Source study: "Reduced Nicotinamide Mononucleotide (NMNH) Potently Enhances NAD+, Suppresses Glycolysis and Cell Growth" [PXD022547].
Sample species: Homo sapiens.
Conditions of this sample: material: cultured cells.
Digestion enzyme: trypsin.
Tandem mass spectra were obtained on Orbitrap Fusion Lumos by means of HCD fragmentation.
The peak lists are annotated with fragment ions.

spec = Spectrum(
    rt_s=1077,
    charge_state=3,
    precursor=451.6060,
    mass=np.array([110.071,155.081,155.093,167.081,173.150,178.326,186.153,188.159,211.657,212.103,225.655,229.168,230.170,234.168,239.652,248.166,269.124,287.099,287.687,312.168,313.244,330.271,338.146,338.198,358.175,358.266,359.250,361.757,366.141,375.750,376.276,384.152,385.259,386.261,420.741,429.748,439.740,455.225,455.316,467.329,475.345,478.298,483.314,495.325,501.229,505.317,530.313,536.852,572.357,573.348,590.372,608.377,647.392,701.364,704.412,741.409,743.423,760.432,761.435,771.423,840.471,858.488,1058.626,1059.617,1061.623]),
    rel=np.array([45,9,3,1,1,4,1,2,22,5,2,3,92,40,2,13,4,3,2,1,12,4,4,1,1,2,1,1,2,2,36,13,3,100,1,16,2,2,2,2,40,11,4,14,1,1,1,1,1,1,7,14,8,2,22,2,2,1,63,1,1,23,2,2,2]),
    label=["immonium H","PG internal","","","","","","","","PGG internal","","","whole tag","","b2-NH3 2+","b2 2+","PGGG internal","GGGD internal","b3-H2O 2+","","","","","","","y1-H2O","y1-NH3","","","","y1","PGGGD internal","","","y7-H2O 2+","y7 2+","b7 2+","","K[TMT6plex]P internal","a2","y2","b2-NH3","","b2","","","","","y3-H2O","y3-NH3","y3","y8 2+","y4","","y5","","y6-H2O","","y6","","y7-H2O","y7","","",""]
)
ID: HK[TMT6plex]PGGGDVK[TMT6plex] [99%]
Modified residues: a TMT 6/10/11-plex tag on K2 and a TMT 6/10/11-plex tag on K9
Formula: C54[13C]8H103N15[15N]2O16
Monoisotopic mass: 1351.7978 Da
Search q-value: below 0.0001
Protein match: Microtubule-associated protein 4 (MAP4, P27816)
Measured neutral mass: 1351.796 Da